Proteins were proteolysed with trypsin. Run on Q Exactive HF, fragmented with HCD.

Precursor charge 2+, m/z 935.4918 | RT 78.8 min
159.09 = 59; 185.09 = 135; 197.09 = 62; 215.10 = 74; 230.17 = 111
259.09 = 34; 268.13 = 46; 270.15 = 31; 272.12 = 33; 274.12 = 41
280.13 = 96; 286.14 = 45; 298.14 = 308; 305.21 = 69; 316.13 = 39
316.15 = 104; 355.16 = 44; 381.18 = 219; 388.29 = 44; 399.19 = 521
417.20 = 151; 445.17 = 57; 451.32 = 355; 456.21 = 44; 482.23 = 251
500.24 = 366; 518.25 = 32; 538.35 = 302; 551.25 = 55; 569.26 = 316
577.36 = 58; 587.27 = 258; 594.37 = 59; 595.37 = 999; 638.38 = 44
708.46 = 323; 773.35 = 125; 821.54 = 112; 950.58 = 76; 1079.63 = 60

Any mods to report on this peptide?
Yes: acetylation on the N-terminus and a TMTpro tag on K14.

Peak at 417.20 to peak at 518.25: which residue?
The spacing of 101.05 matches threonine (T), whose residue mass is 101.05.

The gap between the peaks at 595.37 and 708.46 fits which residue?
Delta = 113.09; match: leucine or isoleucine (L/I) (residue mass 113.08).

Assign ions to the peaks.
451.32 y1 +K[TMTpro]; 538.35 y2 +S; 595.37 y3 +G; 708.46 y4 +L; 821.54 y5 +L; 950.58 y6 +E; 1079.63 y7 +E; 215.10 b2 +[Acetyl]-AT; 316.15 b3 +T; 417.20 b4 +T; 518.25 b5 +T; 577.36 y3-18; 197.09 b2-18; 298.14 b3-18; 399.19 b4-18; 500.24 b5-18; 587.27 b6-18; 773.35 b7-18; 259.09 EE internal; 274.12 SW internal; 316.13 WE internal; 445.17 WEE internal; 159.09 immonium W; 305.21 intact tag

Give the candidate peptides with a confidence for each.
[Acetyl]-ATTTTSWEELLGSK[TMTpro]
P(correct): 99%

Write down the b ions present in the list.
b2, b3, b4 and b5.